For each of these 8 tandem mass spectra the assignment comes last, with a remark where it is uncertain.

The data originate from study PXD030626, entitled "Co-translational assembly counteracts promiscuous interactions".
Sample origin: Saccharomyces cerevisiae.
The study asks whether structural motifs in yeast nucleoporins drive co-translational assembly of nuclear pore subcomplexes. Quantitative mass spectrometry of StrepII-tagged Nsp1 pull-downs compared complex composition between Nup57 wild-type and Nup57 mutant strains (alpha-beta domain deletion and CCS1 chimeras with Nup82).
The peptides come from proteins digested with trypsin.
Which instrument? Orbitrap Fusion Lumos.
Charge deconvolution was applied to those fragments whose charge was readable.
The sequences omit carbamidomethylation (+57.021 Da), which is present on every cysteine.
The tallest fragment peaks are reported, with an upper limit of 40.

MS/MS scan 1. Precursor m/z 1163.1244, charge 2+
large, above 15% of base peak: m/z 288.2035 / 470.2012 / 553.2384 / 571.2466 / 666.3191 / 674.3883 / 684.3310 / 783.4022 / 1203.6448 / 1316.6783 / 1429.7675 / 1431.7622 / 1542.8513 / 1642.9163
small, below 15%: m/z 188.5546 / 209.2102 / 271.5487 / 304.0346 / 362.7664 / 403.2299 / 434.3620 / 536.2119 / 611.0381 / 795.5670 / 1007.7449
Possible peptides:
* [+27.9949]-NVNNTLVILNSVNDLSALDLR, 0.40
Explained peaks:
- 1542.8513: y14
- 1429.7675: y13
- 1316.6783: y12
- 571.2466: b5
- 553.2384: b5-H2O
- 288.2035: y2
- 666.3191: b6-H2O
- 783.4022: b7
- 674.3883: y6
- 684.3310: b6
- 470.2012: b4
- 403.2299: y3

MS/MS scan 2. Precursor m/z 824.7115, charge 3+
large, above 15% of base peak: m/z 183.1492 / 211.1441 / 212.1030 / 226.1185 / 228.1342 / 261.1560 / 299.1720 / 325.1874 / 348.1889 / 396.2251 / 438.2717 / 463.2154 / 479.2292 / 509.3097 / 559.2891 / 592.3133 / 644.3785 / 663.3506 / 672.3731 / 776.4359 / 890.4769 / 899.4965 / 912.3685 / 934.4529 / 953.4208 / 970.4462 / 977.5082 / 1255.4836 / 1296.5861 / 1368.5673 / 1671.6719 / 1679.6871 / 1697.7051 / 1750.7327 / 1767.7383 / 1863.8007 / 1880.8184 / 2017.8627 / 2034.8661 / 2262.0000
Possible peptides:
* IPNLAYINWNDQSNLALMSNK with an iron(III) ion in place of three protons (+52.911 Da); the site is not settled, 0.90
Explained peaks:
- 325.1874: b3
- 212.1030: internal PN
- 348.1889: y3
- 663.3506: y6
- 672.3731: b6
- 479.2292: y4
- 396.2251: internal PNLA
- 559.2891: internal PNLAY
- 592.3133: y5
- 1880.8184: b16
- 261.1560: y2
- 509.3097: b5
- 776.4359: y7
- 977.5082: y9
- 228.1342: internal NL
- 2034.8661: y17
- 644.3785: a6
- 299.1720: internal NLA
- 183.1492: a2
- 890.4769: y8
- 438.2717: b4
- 211.1441: b2
- 899.4965: b8
- 2262.0000: y19
- 1863.8007: b16-NH3

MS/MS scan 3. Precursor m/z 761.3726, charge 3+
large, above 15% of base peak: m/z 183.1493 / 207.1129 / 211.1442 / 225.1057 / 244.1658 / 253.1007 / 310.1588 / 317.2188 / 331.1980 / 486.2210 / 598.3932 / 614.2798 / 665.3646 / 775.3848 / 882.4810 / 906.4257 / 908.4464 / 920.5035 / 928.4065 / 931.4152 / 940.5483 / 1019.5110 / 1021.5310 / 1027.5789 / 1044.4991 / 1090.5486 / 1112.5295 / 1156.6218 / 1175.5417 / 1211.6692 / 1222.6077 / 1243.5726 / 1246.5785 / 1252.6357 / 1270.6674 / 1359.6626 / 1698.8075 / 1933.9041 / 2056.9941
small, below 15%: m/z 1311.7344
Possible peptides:
* QPGSTIVAGDIMAIMTLDDPSK with a sodium ion in place of a proton (+21.982 Da) (unlocalised), 0.40
Explained peaks:
- 1933.9041: b19-H2O
- 331.1980: y3
- 931.4152: b10-NH3
- 906.4257: y8
- 1246.5785: b13-NH3
- 1044.4991: b11-NH3
- 775.3848: y7
- 1019.5110: y9
- 1090.5486: y10
- 1698.8075: y16
- 2056.9941: y20
- 1359.6626: b14-NH3
- 1175.5417: b12-NH3
- 665.3646: b7-H2O

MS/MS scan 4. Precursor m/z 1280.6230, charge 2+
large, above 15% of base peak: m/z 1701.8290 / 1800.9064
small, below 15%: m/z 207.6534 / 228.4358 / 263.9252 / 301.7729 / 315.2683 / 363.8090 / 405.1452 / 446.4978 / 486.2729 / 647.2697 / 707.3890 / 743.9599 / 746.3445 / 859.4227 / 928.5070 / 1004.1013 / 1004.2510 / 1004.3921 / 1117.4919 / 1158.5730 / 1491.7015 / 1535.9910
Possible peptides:
* IGM[+15.9949]AEEIVPLFQVAW[+15.9949]NDAANPDK, 0.35
Explained peaks:
- 1701.8290: y15
- 1800.9064: y16
- 647.2697: b6
- 1117.4919: y10
- 746.3445: y13(2+)
- 859.4227: b8
- 405.1452: internal GM[+15.9949]AE
- 1491.7015: y13
- 486.2729: internal PLFQ

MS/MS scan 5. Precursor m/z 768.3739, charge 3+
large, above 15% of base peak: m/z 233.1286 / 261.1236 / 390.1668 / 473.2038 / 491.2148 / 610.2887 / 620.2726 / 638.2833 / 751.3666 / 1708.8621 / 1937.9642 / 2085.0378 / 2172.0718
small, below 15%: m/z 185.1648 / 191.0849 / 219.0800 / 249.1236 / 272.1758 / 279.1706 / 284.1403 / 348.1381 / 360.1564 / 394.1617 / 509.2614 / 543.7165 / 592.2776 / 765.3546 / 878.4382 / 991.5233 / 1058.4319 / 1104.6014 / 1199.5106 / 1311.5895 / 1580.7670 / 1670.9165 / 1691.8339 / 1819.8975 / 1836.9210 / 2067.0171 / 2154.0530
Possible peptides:
* MSFTQPINEILILNDNFQK, carrying a calcium ion in place of two protons (+37.947 Da) at an undetermined site, 0.90
Explained peaks:
- 1708.8621: y14
- 2172.0718: y18
- 1937.9642: y16
- 2085.0378: y17
- 2154.0530: y18-H2O
- 878.4382: y7
- 1819.8975: y15-NH3
- 991.5233: y8
- 1691.8339: y14-NH3
- 765.3546: y6
- 1104.6014: y9
- 1836.9210: y15
- 2067.0171: y17-H2O
- 219.0800: b2
- 191.0849: a2
- 348.1381: b3-H2O
- 1199.5106: b10

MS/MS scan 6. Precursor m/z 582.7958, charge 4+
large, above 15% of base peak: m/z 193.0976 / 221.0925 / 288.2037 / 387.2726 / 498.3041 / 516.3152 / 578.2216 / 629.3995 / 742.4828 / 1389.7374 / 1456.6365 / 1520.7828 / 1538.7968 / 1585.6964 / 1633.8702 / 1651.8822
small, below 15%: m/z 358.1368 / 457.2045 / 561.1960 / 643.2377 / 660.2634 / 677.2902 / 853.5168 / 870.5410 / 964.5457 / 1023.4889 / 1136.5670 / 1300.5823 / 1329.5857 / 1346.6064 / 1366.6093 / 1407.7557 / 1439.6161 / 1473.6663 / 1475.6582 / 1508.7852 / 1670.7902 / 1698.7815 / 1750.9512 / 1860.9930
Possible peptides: unknown

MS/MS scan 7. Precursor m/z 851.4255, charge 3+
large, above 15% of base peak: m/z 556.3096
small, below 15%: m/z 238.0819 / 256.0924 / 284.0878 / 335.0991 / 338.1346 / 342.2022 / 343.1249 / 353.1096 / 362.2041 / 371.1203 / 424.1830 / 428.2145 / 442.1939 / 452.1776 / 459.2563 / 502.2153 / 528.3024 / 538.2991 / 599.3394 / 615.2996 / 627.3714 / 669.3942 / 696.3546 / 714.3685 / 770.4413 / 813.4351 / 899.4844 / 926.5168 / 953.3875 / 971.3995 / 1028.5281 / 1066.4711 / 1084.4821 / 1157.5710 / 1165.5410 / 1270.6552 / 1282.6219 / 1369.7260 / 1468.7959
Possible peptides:
* D[-18.0106]GESVDASDLLVVLEEETLPPSQK, 0.60
* DGE[-18.0106]SVDASDLLVVLEEETLPPSQK, 0.20
* DGES[-18.0106]VDASDLLVVLEEETLPPSQK, 0.05
Explained peaks (best match):
- 556.3096: y5
- 353.1096: b4-H2O
- 371.1203: b4
- 1270.6552: y11
- 1369.7260: y12
- 1157.5710: y10
- 452.1776: b5-H2O
- 1028.5281: y9
- 669.3942: y6
- 284.0878: b3
- 459.2563: y4
- 770.4413: y7
- 538.2991: y5-H2O
- 899.4844: y8
- 1468.7959: y13
- 362.2041: y3
- 971.3995: b10
- 256.0924: a3
- 953.3875: b10-H2O
- 1084.4821: b11
- 1066.4711: b11-H2O
- 1282.6219: b13
- 342.2022: internal DLL
- 1165.5410: b12-H2O
- 343.1249: a4

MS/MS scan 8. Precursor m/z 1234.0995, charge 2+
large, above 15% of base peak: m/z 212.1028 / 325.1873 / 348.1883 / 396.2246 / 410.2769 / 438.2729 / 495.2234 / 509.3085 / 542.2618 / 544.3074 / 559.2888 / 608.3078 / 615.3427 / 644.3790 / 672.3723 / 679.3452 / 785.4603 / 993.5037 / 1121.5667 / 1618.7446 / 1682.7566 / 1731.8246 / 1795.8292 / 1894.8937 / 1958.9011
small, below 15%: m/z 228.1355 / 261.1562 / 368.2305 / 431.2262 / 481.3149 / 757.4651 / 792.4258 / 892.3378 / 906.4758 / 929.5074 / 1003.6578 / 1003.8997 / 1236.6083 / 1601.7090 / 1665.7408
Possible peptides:
* IPNLAYINW[+31.9898]NDQSNLALM[+15.9949]SNK, 0.85
Explained peaks:
- 325.1873: b3
- 396.2246: internal PNLA
- 1682.7566: y14
- 672.3723: b6
- 559.2888: internal PNLAY
- 1618.7446: y14-CH4SO
- 608.3078: y5
- 679.3452: y6
- 212.1028: internal PN
- 348.1883: y3
- 509.3085: b5
- 1795.8292: y15
- 495.2234: y4
- 644.3790: a6
- 1958.9011: y16
- 1731.8246: y15-CH4SO
- 438.2729: b4
- 1894.8937: y16-CH4SO
- 410.2769: a4
- 544.3074: y5-CH4SO
- 1121.5667: y10
- 993.5037: y9
- 785.4603: b7
- 615.3427: y6-CH4SO
- 431.2262: y4-CH4SO
- 929.5074: y9-CH4SO
- 481.3149: a5
- 261.1562: y2
- 906.4758: y8
- 228.1355: internal NL
- 757.4651: a7
- 792.4258: y7